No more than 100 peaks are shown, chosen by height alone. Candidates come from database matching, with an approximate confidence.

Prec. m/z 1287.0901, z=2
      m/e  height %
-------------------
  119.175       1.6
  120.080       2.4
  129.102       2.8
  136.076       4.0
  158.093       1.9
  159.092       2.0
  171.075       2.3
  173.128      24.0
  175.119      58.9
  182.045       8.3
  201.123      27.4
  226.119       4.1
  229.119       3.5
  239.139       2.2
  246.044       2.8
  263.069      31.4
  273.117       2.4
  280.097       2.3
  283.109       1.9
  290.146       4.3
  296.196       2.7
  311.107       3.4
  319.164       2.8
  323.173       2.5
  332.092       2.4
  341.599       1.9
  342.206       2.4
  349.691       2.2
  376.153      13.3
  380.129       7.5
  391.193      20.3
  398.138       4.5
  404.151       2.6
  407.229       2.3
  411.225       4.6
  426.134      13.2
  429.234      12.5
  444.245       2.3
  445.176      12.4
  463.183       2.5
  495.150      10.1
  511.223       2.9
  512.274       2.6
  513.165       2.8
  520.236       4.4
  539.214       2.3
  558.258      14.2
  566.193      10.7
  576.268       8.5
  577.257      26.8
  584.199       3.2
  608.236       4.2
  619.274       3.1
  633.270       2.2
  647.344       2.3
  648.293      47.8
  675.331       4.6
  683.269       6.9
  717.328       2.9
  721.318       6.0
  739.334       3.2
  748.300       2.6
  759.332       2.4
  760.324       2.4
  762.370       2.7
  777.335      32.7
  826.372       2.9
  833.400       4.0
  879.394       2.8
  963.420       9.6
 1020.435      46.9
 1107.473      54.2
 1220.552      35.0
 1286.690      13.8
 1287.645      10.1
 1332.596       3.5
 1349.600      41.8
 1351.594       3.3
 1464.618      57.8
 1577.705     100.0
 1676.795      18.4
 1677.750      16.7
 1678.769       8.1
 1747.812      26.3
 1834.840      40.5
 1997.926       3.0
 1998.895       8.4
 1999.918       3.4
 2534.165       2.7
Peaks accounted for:
175.119  y(1)
290.146  y(2)
391.193  y(3)
520.236  y(4)
577.257  y(5)
648.293  y(6)
777.335  y(7)
963.420  y(8)
1020.435  y(9)
1107.473  y(10)
1220.552  y(11)
1349.600  y(12)
1464.618  y(13)
1577.705  y(14)
1676.795  y(15)
1747.812  y(16)
1834.840  y(17)
1997.926  y(18)
201.123  b(2)
429.234  b(4)
576.268  b(5)
739.334  b(6)
826.372  b(7)
158.093  y(1)-NH3
273.117  y(2)-NH3
759.332  y(7)-H2O
296.196  b(3)-H2O
411.225  b(4)-H2O
512.274  b(5)-CH4SO
558.258  b(5)-H2O
675.331  b(6)-CH4SO
721.318  b(6)-H2O
762.370  b(7)-CH4SO
833.400  b(8)-CH4SO
879.394  b(8)-H2O
173.128  a(2)
229.119  ID internal
263.069  DM[Oxidation] internal
283.109  M[Oxidation]Y-CO internal
311.107  M[Oxidation]Y internal
376.153  IDM[Oxidation] internal
380.129  M[Oxidation]YS-H2O internal
398.138  M[Oxidation]YS internal
426.134  DM[Oxidation]Y internal
513.165  DM[Oxidation]YS internal
539.214  IDM[Oxidation]Y internal
136.076  imm. Y
159.092  imm. W
Candidate sequences: {"SLIDM[Oxidation]YSAVLDELSGWEAGETDR": "almost certain, 99%"}
PTMs: oxidation on M5
Calculated monoisotopic mass: 2572.1639 Da
Precursor error: +0.7 ppm
Explained intensity: 82%
Backbone bonds with an ion: 20 of 22
Stretches of unproven order: S1-L2, I3-D4

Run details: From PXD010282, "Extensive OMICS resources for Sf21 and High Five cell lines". The study covers Spodoptera frugiperda and Trichoplusia ni. The sample: strain: Sf21; material: cells; extract: tryptic peptides, high pH reversed-phase prefractionated; method: MaxQuant Andromeda peak list, HCD FTMS. Digestion: trypsin. The peak lists were processed by MaxQuant, which moves fragments of known charge to their 1+ m/z.